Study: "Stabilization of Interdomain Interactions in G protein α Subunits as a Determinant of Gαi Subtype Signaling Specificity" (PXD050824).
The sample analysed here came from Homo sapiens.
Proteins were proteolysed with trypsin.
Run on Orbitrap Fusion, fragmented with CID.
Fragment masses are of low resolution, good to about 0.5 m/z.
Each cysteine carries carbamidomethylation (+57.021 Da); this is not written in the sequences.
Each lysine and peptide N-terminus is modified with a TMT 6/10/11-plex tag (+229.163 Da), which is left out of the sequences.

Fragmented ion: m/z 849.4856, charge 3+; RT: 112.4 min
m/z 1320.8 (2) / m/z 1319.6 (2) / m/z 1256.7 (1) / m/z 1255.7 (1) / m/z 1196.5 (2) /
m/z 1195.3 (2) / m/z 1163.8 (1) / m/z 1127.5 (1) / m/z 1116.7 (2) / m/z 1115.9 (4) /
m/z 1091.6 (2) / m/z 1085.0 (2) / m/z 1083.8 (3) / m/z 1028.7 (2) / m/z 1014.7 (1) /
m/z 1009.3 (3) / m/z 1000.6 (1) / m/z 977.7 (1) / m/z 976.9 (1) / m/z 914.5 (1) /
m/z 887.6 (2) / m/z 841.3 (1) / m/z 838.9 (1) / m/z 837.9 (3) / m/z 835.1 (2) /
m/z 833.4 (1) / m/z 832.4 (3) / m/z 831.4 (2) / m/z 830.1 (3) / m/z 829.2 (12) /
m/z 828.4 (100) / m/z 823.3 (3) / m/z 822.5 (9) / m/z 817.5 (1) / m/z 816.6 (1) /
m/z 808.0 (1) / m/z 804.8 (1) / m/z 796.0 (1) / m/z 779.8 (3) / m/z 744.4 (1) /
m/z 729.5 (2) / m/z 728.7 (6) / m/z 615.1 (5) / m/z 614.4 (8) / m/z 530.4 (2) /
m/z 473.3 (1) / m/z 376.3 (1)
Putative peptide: SPQISM[+15.9949]SDIDLNLKGPK, 0.99
Precursor mass error: -1.7 ppm
Share of listed intensity explained: 11%
Observed mass: 2545.435 Da
Fragment ions:
* 614.4 = y7(2+)
* 728.7 = y9(2+)
* 1009.3 = b14(2+)
* 1091.6 = b8
* 1115.9 = y16(2+)